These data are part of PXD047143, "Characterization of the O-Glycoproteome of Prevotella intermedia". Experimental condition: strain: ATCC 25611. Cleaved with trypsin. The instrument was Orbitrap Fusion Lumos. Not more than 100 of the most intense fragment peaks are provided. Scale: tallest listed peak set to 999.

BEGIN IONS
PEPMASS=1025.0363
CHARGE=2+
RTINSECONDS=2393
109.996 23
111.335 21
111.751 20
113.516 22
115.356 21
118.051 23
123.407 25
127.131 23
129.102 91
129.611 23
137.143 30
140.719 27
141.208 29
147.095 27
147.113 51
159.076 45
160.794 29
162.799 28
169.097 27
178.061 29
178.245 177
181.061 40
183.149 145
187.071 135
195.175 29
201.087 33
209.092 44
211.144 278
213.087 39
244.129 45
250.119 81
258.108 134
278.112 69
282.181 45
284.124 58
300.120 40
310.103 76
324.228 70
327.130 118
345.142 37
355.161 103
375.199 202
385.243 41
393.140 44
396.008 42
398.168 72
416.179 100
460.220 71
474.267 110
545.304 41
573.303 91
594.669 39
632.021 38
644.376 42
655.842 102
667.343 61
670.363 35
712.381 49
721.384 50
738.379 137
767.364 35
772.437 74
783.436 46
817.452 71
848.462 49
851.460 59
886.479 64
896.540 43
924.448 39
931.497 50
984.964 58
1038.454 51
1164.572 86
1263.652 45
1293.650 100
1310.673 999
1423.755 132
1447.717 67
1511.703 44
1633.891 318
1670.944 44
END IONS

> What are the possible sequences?
GEASAPIIPSFQIAKNYDK
P(correct): 99%

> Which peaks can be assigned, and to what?
y1-H2O 129.102
y1 147.113
a2 159.076
int(AP) 169.097
int(PI-CO) 183.149
b2 187.071
int(EA) 201.087
int(PI) 211.144
y2-H2O 244.129
int(NY-CO) 250.119
b3 258.108
int(NY) 278.112
int(API) 282.181
int(PII) 324.228
b4-H2O 327.130
b4 345.142
int(NYD) 393.140
b5-H2O 398.168
b5 416.179
int(PSFQ) 460.220
int(PSFQI) 573.303
y11 2+ 655.842
y5 667.343
y12 2+ 712.381
b8-H2O 721.384
y6 738.379
y14 2+ 817.452
y7 851.460
y11-NH3 1293.650
y11 1310.673
y12 1423.755
y14 1633.891

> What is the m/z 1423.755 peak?
The m/z 1423.755 peak is y12, meaning the last 12 residues (IPSFQIAKNYDK), charge 1+.

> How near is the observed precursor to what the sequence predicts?
The error is +0.1 ppm, given a calculated m/z of 1025.0362.

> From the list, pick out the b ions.
b2, b3, b4 and b5.

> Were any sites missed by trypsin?
The missed-cleavage count is 1, with no cut after K15.